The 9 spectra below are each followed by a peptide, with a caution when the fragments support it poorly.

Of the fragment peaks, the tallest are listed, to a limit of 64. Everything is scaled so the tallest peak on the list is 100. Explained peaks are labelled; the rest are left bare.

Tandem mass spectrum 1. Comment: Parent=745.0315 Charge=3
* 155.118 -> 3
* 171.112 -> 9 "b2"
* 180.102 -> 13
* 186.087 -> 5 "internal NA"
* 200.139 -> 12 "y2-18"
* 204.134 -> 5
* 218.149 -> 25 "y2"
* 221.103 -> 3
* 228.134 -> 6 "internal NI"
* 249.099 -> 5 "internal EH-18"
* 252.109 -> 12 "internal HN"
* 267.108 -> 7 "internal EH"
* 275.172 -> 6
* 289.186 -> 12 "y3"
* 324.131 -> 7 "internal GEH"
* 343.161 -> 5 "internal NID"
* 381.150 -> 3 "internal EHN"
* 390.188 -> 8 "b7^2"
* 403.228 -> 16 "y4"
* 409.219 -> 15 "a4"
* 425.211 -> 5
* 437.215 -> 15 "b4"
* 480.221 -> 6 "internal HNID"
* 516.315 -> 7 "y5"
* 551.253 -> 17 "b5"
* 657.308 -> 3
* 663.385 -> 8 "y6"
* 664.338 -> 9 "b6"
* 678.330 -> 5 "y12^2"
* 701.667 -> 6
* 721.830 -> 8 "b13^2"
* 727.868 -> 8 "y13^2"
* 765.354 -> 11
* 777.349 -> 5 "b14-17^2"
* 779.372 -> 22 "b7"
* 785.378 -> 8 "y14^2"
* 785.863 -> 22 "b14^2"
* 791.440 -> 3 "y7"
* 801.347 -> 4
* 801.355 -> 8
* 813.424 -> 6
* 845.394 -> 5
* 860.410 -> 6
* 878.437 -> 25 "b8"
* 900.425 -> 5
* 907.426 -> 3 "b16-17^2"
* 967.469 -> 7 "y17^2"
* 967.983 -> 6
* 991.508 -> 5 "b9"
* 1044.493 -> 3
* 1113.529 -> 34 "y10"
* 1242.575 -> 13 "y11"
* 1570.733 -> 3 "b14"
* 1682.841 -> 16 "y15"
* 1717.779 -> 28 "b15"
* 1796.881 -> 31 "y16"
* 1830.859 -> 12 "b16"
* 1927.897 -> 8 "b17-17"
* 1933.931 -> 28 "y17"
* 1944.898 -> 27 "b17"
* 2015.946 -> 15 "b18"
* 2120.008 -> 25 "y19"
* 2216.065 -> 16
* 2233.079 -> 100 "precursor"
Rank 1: LGEHNIDVLEGNEQFINAAK, carrying a sodium ion in place of a proton (+21.982 Da) at an undetermined site - 90%
Protein: Trypsin (P00761) | Precursor neutral mass: 2232.073 Da

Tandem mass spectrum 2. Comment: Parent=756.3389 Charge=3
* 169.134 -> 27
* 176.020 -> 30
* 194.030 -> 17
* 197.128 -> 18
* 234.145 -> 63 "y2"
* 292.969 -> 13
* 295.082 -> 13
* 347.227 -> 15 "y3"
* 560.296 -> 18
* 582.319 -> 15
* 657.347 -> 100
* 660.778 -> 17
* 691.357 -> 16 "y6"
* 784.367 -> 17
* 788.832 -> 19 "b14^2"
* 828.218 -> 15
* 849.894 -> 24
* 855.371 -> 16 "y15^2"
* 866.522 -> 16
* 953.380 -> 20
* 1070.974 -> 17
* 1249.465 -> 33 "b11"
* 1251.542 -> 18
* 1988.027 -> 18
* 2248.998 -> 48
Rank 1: KANDESNEHSDVIDSQELSK, carrying a sodium ion in place of a proton (+21.982 Da) at an undetermined site - 40%
Precursor neutral mass: 2265.995 Da

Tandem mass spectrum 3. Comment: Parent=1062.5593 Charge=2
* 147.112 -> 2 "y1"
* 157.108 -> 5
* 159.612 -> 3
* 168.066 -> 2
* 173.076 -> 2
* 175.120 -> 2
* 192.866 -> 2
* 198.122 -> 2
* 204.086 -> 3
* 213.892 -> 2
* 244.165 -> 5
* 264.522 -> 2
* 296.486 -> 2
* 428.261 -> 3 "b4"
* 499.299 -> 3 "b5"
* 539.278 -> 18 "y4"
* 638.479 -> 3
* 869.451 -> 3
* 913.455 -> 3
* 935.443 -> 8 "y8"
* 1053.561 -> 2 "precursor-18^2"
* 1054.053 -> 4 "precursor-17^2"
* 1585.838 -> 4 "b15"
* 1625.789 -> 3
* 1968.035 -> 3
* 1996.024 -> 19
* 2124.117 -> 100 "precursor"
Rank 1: RTVAAPSVFIFPPSDEQLK and a sodium ion in place of a proton (+21.982 Da), position not fixed by the fragments - 40%
Precursor neutral mass: 2123.104 Da

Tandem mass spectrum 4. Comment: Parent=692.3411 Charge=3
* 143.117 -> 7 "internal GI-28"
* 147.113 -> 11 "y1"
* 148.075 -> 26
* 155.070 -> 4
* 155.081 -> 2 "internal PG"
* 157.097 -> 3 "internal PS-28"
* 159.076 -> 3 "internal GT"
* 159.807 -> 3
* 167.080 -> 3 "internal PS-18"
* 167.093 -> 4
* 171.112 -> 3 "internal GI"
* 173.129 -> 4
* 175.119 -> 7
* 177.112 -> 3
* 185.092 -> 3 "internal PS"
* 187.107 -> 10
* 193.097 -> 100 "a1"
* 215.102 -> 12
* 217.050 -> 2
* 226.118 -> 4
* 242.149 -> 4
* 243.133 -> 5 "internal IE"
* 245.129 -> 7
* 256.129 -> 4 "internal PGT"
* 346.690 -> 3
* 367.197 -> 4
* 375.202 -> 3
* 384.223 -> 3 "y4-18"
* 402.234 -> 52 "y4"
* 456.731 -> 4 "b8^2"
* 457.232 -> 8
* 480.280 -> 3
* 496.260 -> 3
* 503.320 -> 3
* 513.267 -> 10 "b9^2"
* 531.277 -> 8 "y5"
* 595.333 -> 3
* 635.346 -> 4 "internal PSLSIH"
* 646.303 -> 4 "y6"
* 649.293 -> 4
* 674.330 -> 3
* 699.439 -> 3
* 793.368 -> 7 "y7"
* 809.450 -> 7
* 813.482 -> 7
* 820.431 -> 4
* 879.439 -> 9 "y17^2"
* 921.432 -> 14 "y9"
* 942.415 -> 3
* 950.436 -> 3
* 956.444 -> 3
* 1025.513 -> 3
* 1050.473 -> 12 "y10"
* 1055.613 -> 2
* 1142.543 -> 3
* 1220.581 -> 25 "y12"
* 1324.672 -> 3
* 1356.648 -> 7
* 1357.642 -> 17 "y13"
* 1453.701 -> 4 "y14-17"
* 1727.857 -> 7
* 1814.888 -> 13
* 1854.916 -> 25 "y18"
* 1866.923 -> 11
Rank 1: [+57.0215]-YPSLSIHGIEGAFDEPGTK - 70%
Precursor neutral mass: 2074.001 Da

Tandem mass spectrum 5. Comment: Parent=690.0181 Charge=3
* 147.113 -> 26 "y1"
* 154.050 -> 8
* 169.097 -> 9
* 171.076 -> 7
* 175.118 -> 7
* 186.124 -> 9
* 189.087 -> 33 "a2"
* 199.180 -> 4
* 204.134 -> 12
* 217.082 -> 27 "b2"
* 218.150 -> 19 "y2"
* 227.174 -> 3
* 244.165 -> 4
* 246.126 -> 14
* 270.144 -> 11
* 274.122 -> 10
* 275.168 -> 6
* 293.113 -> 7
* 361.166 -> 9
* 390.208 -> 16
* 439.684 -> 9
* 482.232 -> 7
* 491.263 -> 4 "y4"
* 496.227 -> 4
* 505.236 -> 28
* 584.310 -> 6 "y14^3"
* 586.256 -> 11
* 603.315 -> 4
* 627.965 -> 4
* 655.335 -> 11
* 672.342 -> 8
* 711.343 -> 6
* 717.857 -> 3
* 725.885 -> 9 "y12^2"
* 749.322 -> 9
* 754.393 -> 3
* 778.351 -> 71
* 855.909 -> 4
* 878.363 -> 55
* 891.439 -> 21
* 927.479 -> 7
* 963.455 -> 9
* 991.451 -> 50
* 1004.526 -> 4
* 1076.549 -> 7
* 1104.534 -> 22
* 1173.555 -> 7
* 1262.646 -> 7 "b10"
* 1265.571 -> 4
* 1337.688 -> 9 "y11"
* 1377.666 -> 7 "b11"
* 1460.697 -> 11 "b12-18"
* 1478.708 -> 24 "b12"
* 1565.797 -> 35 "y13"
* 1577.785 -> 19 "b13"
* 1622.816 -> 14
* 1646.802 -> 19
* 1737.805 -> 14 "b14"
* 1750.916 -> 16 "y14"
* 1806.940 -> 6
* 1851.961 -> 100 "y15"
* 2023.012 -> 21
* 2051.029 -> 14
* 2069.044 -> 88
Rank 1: SETK[+57.0215]DLLFRDDTVC[+57.0215]LAK - 40%; or SETKD[+57.0215]LLFRDDTVC[+57.0215]LAK - 30%
Precursor neutral mass: 2067.032 Da

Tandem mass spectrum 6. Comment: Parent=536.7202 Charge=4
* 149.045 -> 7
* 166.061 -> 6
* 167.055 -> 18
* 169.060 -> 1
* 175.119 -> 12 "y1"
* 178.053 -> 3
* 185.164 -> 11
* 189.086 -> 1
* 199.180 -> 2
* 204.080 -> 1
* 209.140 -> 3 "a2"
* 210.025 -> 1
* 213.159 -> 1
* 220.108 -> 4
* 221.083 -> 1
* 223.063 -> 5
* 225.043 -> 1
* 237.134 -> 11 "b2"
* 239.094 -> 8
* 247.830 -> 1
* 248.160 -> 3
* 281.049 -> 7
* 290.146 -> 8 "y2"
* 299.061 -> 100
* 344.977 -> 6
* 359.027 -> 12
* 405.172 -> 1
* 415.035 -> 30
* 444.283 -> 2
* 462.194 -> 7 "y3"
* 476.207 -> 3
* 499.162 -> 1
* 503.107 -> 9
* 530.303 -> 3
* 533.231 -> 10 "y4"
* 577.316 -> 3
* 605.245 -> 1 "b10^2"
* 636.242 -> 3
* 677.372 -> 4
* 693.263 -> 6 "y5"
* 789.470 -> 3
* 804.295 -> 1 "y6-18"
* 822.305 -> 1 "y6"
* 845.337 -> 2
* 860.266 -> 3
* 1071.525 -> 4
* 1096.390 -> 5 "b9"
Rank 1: VHTEC[+57.0215]C[+57.0215]HGDLLEC[+57.0215]AD[+57.0215]DR - 55%; or VHTEC[+57.0215]C[+57.0215]HGDLLE[+57.0215]C[+57.0215]ADDR - 15%
Precursor neutral mass: 2142.852 Da

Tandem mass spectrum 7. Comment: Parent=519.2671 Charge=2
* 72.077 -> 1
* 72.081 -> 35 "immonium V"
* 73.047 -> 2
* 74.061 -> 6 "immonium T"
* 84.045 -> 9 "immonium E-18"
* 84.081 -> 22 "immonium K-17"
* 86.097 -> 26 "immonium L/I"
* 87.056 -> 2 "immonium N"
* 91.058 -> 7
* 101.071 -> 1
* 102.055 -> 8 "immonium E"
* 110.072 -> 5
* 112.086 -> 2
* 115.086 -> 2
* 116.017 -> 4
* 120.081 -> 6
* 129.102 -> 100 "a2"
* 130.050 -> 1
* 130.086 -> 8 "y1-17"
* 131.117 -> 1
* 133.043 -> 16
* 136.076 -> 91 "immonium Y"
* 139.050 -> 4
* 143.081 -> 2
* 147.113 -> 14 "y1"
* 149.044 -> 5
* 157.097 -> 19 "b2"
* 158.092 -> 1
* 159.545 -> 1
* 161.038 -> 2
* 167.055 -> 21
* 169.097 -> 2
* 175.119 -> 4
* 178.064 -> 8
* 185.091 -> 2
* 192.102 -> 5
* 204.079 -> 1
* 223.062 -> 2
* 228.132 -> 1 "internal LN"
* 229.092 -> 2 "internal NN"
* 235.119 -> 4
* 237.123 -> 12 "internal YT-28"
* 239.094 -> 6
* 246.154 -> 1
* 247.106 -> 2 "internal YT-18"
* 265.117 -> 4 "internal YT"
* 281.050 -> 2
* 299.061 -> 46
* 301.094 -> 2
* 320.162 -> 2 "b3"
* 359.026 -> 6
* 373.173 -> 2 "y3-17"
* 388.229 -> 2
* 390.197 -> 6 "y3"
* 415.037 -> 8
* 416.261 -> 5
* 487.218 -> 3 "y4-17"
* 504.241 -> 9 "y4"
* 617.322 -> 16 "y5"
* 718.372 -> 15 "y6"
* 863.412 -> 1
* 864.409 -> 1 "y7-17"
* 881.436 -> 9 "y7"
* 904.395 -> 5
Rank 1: GVYTLNNEK - 99%
Theoretical neutral mass: 1036.5189 Da | Protein: Haptoglobin (HP, P00738) | Precursor neutral mass: 1036.520 Da

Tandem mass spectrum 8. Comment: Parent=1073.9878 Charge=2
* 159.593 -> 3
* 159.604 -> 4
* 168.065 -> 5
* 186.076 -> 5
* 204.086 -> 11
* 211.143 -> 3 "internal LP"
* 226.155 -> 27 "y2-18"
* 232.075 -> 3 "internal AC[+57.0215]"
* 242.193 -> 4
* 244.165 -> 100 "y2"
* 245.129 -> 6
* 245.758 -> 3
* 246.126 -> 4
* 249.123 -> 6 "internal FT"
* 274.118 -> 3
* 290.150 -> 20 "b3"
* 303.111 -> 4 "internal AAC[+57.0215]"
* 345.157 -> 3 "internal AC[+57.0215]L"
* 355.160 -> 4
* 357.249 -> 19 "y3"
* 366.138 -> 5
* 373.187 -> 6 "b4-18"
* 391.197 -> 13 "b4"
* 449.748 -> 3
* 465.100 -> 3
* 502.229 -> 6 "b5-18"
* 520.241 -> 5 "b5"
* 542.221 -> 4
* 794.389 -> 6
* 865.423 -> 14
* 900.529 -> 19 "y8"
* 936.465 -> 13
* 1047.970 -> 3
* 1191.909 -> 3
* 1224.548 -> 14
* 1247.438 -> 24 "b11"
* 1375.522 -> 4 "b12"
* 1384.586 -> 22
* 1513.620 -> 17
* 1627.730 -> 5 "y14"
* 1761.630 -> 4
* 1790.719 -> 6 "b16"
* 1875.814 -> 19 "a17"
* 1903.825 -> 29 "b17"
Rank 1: AAFTEC[+57.0215]C[+57.0215]QAADKAAC[+57.0215]LLPK, carrying a sodium ion in place of a proton (+21.982 Da) at an undetermined site - 40%
Precursor neutral mass: 2145.961 Da

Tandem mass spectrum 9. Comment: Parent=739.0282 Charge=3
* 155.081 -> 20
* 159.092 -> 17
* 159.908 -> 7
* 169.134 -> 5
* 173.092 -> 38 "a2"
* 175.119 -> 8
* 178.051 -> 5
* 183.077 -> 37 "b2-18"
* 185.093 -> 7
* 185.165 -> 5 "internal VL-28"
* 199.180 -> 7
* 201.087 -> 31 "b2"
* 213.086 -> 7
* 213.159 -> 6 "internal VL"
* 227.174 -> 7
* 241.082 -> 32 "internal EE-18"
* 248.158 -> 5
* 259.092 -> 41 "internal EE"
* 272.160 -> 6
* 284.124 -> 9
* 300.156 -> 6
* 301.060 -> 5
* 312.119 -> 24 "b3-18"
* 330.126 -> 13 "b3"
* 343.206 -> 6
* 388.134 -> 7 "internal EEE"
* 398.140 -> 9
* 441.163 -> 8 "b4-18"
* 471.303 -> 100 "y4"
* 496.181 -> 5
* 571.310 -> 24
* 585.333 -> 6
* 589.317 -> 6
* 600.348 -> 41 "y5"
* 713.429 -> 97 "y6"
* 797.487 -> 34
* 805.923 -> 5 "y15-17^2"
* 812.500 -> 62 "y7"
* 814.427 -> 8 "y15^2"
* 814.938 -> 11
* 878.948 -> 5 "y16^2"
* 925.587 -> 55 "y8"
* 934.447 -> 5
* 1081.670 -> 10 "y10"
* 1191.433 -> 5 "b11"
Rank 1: EAEEETTNDN[+0.9840]GVLVLEPARK - 80%; or EAEEETTN[+0.9840]DNGVLVLEPARK - 15%
Protein: Cell surface glycoprotein MUC18 (MCAM, P43121) | Precursor neutral mass: 2214.063 Da

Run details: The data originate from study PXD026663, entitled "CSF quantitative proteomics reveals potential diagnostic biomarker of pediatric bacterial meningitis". The sample analysed here came from Homo sapiens. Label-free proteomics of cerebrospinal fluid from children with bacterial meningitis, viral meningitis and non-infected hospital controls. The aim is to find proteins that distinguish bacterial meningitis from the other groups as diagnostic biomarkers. The digestion used trypsin. MS/MS acquired on Q Exactive. Charge deconvolution was applied to those fragments whose charge was readable.